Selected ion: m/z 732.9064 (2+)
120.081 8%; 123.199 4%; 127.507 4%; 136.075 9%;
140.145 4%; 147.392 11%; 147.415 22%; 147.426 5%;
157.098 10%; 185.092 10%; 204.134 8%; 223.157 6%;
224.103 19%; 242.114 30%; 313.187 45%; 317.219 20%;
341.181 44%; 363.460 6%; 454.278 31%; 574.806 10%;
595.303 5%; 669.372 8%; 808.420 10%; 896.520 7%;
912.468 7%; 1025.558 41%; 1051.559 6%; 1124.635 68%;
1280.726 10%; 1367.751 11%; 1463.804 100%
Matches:
- PSGVVEETLVHIGK [99%]
Mods: none
Formula: C65H109N17O21
Monoisotopic mass: 1463.7984 Da
Error: -0.1 ppm
Species: Trichoplusia ni
Residues whose order the peaks leave open: E7-L9, G13-K14
Fragment ions: 1124.635 is y10 | 313.187 is a4 | 341.181 is b4 | 1025.558 is y9 | 454.278 is y4 | 242.114 is b3 | 317.219 is y3 | 224.103 is b3-H2O | 1367.751 is y13 | 185.092 is b2 | 1280.726 is y12 | 574.806 is b11^2 | 157.098 is a2 | 204.134 is y2 | 912.468 is b9 | 896.520 is y8

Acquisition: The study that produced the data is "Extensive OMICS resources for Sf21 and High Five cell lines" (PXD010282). The study covers Spodoptera frugiperda and Trichoplusia ni. Conditions of this sample: strain: High Five; material: cells; extract: tryptic peptides, high pH reversed-phase prefractionated; method: MaxQuant Andromeda peak list, HCD FTMS. The protein sample was treated with trypsin for digestion. Multiply charged fragments may be listed at their singly charged m/z, since the data were charge-deconvoluted.